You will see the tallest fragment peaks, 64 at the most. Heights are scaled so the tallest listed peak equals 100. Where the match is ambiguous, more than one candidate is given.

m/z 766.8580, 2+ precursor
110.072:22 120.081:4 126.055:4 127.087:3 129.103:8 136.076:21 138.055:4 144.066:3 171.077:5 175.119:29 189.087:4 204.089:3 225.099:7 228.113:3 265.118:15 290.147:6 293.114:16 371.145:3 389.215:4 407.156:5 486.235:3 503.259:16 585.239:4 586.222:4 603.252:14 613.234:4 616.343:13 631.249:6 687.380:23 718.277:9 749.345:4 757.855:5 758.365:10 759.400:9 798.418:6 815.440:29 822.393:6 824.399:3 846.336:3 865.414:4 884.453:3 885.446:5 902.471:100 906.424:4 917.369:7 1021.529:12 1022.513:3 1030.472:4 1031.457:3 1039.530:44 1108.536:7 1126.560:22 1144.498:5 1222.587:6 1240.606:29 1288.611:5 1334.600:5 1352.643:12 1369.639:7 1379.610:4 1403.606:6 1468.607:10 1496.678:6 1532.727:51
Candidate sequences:
* YENSHSQAINVDR (very high)
Mass error: -0.1 ppm
Share of listed intensity explained: 71%
Backbone bonds with an ion: 12 of 12
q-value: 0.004
Source protein: Amelogenin, Y isoform (AMELY, Q99218)
Protein positions: 33-45
Observed mass: 1531.701 Da
Assigned peaks: 110.072 Imm-H | 136.076 Imm-Y | 175.119 y1 | 225.099 internal SH | 265.118 a2 | 290.147 y2 | 293.114 b2 | 389.215 y3 | 407.156 b3 | 486.235 y4-NH3 | 503.259 y4 | 603.252 a5 | 613.234 b5-H2O | 616.343 y5 | 631.249 b5 | 687.380 y6 | 718.277 b6 | 757.855 precursor-H2O^2 | 798.418 y7-NH3 | 815.440 y7 | 846.336 b7 | 884.453 y8-H2O | 885.446 y8-NH3 | 902.471 y8 | 917.369 b8 | 1021.529 y9-H2O | 1022.513 y9-NH3 | 1039.530 y9 | 1126.560 y10 | 1144.498 b10 | 1222.587 y11-H2O | 1240.606 y11 | 1369.639 y12

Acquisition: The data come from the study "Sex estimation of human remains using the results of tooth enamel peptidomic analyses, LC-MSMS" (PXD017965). Sample species: Homo sapiens. Protease treatment was omitted before the peptides were measured. Measured on Q Exactive.